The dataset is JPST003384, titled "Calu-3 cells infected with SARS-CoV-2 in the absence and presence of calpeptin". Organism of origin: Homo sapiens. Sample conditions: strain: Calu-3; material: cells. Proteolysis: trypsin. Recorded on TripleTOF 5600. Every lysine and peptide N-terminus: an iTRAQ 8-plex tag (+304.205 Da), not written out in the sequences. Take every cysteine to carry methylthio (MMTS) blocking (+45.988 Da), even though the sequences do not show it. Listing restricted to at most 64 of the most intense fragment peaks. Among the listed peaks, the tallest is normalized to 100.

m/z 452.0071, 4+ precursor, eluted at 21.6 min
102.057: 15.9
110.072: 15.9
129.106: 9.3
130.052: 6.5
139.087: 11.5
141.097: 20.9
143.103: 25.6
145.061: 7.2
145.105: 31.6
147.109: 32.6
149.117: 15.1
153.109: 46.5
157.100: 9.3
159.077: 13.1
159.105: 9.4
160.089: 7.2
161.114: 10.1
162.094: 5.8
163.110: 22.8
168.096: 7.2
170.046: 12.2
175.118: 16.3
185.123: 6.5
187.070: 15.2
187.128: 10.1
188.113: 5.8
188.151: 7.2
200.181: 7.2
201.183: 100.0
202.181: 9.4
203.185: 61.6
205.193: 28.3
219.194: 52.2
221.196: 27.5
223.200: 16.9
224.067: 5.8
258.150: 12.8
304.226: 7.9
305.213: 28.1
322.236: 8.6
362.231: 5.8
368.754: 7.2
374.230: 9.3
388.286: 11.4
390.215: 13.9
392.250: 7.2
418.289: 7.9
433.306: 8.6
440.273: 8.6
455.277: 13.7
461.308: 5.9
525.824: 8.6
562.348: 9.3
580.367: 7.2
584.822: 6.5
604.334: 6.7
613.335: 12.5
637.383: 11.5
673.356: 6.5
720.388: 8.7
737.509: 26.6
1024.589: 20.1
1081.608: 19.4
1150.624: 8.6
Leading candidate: KGDDGSGEK
Match probability: 90%
PTMs: only the fixed ones
Chemical formula: C55[13C]21H129N20[15N]3O26
Bond coverage: 6 of 8
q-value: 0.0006
Protein: Scaffold attachment factor B1 (SAFB, Q15424)
Protein positions: 527-535
Order not fixed by the main ion series: G2-D3, E8-K9
Annotated peaks: y2 580.367; y3 637.383; b1 737.509; b3^2 455.277; b4 1024.589; b5 1081.608; b6^2 584.822; b7^2 613.335; y1-H2O 433.306; y2-H2O 562.348; b6-H2O 1150.624; b7-H2O^2 604.334; cleaved tag 305.213